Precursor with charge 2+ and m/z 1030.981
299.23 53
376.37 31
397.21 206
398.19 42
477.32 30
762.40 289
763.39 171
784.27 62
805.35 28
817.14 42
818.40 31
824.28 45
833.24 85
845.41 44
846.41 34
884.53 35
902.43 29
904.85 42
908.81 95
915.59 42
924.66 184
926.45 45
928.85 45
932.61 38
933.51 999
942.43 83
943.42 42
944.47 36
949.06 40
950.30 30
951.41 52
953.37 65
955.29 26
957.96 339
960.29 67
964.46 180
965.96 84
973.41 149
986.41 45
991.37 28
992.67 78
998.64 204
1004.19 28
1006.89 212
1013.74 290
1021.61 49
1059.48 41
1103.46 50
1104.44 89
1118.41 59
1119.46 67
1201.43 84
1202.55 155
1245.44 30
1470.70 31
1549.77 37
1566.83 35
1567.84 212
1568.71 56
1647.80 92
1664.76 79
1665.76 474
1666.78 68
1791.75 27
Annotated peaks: 376.37 -> y1, 397.21 -> b1, 398.19 -> b1 M+1, 477.32 -> y2, 762.40 -> y5, 763.39 -> y5 M+1, 833.24 -> y13(2+), 845.41 -> y6-H3PO4, 926.45 -> y6-NH3, 1059.48 -> y8-H3PO4, 1118.41 -> b8, 1201.43 -> b9-H3PO4, 1470.70 -> y11, 1549.77 -> y12-H2O, 1566.83 -> y13-H3PO4, 1567.84 -> y12, 1568.71 -> y12 M+1, 1647.80 -> y13-NH3, 1664.76 -> y13
Peptide call: [TMT6plex]-S[Phospho]PPPESVDT[Phospho]PTSTK[TMT6plex]
Reliability: 0.95
Mods: a TMT 6/10/11-plex tag on the N-terminus, phosphorylation on S1, phosphorylation on T9 and a TMT 6/10/11-plex tag on K14
Theoretical neutral mass: 2059.9522 Da
Matched intensity: 25%
Organism: Homo sapiens

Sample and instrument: The sample derives from Homo sapiens. The study examines how short (3 h) amino acid withdrawal remodels the phosphoproteome of cytosolic and nuclear fractions of HEK293T cells. Fractionated samples from fed and starved cells were combined by TMT labelling, enriched for phosphopeptides and split into high-pH fractions. Sample details: strain: HEK293T; material: cells; extract: phosphopeptide enrichment (Fe-NTA); fraction: 2. Digestion was done with trypsin. Mass spectrometer: Orbitrap Fusion Lumos. Fragmentation method: CID. Fragment masses are of low resolution, good to about 0.5 m/z.